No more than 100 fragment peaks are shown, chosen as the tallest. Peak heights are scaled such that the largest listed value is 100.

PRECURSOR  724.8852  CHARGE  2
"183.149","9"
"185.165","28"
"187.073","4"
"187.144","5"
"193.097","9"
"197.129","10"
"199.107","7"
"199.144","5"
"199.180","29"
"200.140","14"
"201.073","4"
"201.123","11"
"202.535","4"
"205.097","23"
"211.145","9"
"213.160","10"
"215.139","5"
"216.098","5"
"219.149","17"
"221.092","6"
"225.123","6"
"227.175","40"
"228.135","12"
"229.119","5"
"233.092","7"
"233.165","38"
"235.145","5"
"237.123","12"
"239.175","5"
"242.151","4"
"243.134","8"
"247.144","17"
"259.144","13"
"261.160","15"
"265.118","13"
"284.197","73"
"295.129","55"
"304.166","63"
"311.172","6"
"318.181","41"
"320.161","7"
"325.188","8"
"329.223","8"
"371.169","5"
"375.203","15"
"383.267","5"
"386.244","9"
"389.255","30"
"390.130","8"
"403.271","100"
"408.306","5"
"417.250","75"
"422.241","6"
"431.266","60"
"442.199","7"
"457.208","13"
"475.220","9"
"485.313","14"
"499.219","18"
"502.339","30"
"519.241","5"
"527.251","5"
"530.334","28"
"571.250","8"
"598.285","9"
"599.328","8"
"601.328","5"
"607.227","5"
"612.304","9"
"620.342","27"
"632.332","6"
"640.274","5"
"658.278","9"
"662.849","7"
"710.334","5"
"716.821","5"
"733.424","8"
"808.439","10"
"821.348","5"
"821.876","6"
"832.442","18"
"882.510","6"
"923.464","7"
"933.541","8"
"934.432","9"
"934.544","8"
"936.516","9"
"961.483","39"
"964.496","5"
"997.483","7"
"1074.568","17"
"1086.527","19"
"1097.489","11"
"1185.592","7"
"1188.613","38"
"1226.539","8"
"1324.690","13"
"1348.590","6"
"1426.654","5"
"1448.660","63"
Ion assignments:
| m/z | ion |
|---|---|
| 519.241 | y(4) |
| 632.332 | y(5) |
| 832.442 | y(7) |
| 961.483 | y(8) |
| 1074.568 | y(9) |
| 1188.613 | y(10) |
| 261.160 | b(2) |
| 375.203 | b(3) |
| 233.165 | a(2) |
Best match: FINIESLLENEK 0.90
Formula: C65H105N15O22
Monoisotopic mass: 1447.7559 Da
Mass error: -0.0 ppm
Share of listed intensity explained: 12%
Bonds covered: 6 of 11
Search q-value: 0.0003
Source protein: Autophagy-related protein 11 (ATG11, Q12527)
Position in protein: 271-282
Protein's organism: Saccharomyces cerevisiae

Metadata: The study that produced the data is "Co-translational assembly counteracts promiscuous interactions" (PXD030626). Organism of origin: Saccharomyces cerevisiae. Sample details: material: affinity pull-down eluate. Digestion enzyme: trypsin. Acquisition was done on Orbitrap Fusion Lumos. Charge deconvolution was applied to those fragments whose charge was readable.